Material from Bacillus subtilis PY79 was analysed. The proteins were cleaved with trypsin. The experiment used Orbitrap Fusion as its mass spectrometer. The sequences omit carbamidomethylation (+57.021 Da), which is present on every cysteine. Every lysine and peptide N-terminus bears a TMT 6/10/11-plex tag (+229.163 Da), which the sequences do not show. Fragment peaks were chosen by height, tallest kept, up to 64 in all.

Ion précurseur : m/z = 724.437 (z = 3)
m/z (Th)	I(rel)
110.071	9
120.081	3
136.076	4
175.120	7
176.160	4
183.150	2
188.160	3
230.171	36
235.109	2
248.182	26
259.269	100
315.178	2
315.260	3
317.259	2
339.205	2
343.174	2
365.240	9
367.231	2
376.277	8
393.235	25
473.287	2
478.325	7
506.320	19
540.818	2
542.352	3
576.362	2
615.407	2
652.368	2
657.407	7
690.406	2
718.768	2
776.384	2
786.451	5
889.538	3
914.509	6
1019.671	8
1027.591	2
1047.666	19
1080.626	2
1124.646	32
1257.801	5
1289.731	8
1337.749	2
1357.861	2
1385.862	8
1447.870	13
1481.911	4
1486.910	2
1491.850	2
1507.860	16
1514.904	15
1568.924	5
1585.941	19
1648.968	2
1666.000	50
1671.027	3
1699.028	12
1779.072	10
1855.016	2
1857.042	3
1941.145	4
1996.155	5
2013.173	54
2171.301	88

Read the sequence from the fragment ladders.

For precursor m/z 724.437 and charge 3+: neutral mass 2170.289 Da.

The y ladder begins at 19.018 (water plus a proton) and is read from the C-terminus:
y1 175.120: +156.102 = R
y(n) 473.287: +298.167 = a gap, left open
y(n) 657.407: +184.120 = a gap, perhaps A + L/I
y(n) 786.451: +129.044 = E
y(n) 914.509: +128.058 = Q
y(n) 1027.591: +113.082 = L/I
y(n) 1124.646: +97.055 = P
y(n) 1481.911: +357.265 = K(+229.16)
y(n) 1666.000: +184.089 = a gap, perhaps P + S
y(n) 1779.072: +113.072 = L/I
Remaining mass between the last y ion and MH+: 392.22 = Y with the terminal +229.16

b ions in order from the N-terminus, measured from a proton (1.007):
b1 393.235: +392.228 = Y with the terminal +229.16
b2 506.320: +113.085 = L/I
b4 690.406: +184.086 = a gap, perhaps P + S
b5 1047.666: +357.260 = K(+229.16)
b7 1257.801: +210.135 = a gap, perhaps L/I + P
b8 1385.862: +128.061 = Q
b9 1514.904: +129.042 = E
b10 1585.941: +71.037 = A
b11 1699.028: +113.087 = L/I

Together the steps give YL(184.086 Da)KPLQEAL(298.167 Da)R, with each open stretch written as its mass. Each L may be isoleucine.

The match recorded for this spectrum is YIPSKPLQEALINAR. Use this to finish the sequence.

184.086: PS, 184.085 by calculation
298.167: INA, 298.164 by calculation
Total: 2170.288 Da calculated, 2170.289 Da from the precursor.

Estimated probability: 0.99
Annotated peaks:
mz,ion
175.120,y1
473.287,y4
657.407,y6
786.451,y7
914.509,y8
1027.591,y9
1124.646,y10
1481.911,y11
1666.000,y13
1779.072,y14
393.235,b1
506.320,b2
690.406,b4
1047.666,b5
1257.801,b7
1385.862,b8
1514.904,b9
1585.941,b10
1699.028,b11
343.174,y3-NH3
1648.968,y13-NH3
365.240,a1
478.325,a2
1019.671,a5
1357.861,a8
1486.910,a9
1671.027,a11
718.768,precursor-NH3^3+
2171.301,precursor
339.205,int PLQ
542.352,int PSK
652.368,int PLQEAL
136.076,immonium Y
230.171,whole tag